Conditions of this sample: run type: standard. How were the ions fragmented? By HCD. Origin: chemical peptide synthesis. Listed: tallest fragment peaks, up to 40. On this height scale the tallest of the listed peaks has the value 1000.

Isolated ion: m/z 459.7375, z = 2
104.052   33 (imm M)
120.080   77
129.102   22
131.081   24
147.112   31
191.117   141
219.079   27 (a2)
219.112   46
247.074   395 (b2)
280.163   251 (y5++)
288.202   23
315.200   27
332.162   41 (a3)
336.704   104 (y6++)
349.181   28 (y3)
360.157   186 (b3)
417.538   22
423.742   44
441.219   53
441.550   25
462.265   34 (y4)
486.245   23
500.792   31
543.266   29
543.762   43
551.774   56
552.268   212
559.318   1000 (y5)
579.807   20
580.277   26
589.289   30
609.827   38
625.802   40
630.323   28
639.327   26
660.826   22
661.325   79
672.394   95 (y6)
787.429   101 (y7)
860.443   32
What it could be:
- MDIPISSR: 0.99
Formula: C38H67N11O13S | Calculated mass: 917.4641 Da | Precursor mass error: -3.9 ppm | Share of listed intensity explained: 64% | Cleavages seen: 5 of 7 | Observed mass: 917.460 Da | Stretches of unproven order: S6-R8